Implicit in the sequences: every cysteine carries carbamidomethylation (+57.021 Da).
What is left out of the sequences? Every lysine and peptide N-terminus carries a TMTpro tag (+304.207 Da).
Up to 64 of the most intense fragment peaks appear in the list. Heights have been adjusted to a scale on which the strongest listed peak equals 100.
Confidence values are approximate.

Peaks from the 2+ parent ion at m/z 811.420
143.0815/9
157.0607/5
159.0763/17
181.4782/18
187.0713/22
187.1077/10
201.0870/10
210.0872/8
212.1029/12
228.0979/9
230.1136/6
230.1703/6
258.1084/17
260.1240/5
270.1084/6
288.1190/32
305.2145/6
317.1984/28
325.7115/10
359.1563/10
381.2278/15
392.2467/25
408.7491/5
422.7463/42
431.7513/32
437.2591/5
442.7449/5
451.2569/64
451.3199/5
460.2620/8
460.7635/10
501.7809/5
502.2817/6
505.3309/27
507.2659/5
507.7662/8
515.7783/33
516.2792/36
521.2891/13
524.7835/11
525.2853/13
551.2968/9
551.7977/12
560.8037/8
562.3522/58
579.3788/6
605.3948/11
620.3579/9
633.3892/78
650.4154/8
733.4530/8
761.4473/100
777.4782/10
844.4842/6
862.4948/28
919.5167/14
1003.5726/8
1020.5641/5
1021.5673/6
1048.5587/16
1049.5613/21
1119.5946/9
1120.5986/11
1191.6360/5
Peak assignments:
761.45 → b5
633.39 → b4
562.35 → b3
288.12 → internal TGE
862.49 → b6
505.33 → b2
392.25 → b1
1049.56 → b8 13C
258.11 → internal GEA
1048.56 → b8
919.52 → b7
212.10 → internal AAS-H2O
1120.60 → b9 13C
605.39 → a4
187.11 → y2
359.16 → internal TGEA
1119.59 → b9
733.45 → a5
230.11 → internal AAS
844.48 → b6-H2O
1021.57 → a8 13C
305.21 → tag ion
270.11 → internal TGE-H2O
1020.56 → a8
Leading candidate: SLGAQTGEAAASSAP
Conf.: high, 99%
Chemical formula: C61[13C]7H113N17[15N]2O26; Theoretical neutral mass: 1620.8280 Da; Share of listed intensity explained: 49%; Backbone bonds with an ion: 10 of 14; Taxon: Mus musculus; Measured neutral mass: 1620.825 Da; Order not fixed by the main ion series: A10-S13, A14-P15

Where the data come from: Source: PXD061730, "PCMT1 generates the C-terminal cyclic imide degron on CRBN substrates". The study's record names Homo sapiens and Mus musculus. Sample conditions: run type: fraction series; material: hippocampus; tmt channels: wild type and Crbn knockout mice (4 each); fraction: 14. The proteins had been digested by trypsin. Instrument: Orbitrap Eclipse, HCD.